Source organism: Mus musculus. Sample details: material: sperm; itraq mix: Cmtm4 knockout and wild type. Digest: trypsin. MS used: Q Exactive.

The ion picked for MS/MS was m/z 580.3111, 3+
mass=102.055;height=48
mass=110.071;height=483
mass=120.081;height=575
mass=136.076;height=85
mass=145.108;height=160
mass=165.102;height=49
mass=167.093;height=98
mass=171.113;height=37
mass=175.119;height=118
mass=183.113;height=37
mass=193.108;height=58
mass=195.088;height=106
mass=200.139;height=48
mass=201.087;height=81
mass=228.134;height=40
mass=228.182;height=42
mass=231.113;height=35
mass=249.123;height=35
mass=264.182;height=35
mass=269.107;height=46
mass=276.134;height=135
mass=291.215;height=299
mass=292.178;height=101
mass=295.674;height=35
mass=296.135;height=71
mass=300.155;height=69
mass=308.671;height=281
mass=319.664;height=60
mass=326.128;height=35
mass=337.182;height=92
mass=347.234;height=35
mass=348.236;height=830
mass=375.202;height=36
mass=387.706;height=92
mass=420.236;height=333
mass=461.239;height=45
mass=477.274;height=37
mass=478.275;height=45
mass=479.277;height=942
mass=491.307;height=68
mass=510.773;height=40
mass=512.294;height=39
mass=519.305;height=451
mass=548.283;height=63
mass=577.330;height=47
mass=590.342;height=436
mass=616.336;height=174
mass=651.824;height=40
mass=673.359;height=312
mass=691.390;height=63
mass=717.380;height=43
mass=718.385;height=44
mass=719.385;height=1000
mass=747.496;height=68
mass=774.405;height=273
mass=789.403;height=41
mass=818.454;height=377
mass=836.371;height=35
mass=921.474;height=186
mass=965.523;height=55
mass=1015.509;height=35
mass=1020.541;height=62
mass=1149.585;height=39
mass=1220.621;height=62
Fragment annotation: 102.055 (imm(E)); 110.071 (imm(H)); 120.081 (imm(F)); 145.108 (intact tag); 167.093 (int(GH-CO)); 171.113 (int(VA)); 195.088 (int(GH)); 200.139 (int(QV-CO)); 201.087 (int(AE)); 228.134 (int(QV)); 231.113 (int(FT-H2O)); 249.123 (int(FT)); 264.182 (a(1)); 269.107 (int(HM)); 291.215 (y(1)); 292.178 (b(1)); 296.135 (int(TGH)); 300.155 (y(4)-NH3^2); 308.671 (y(4)^2); 326.128 (int(GHM)); 337.182 (y(5)^2); 348.236 (y(2)); 387.706 (y(6)^2); 420.236 (b(2)); 461.239 (y(7)^2); 479.277 (y(3)); 491.307 (a(3)); 510.773 (y(8)^2); 519.305 (b(3)); 590.342 (b(4)); 616.336 (y(4)); 673.359 (y(5)); 691.390 (a(5)); 719.385 (b(5)); 774.405 (y(6)); 818.454 (b(6)); 921.474 (y(7)); 965.523 (b(7)); 1020.541 (y(8)); 1149.585 (y(9)); 1220.621 (y(10))
Proposed sequence: [iTRAQ4plex]-FQVAEVFTGHMGK[iTRAQ4plex] [secure, 99%]
Formula: C74[13C]6H123N19[15N]2O20S
Calculated mass: 1737.9116 Da
From protein: ATP synthase F(1) complex catalytic subunit beta, mitochondrial (Atp5f1b, P56480)
Protein positions: 468-480
Protein's organism: Mus musculus
Observed mass: 1737.911 Da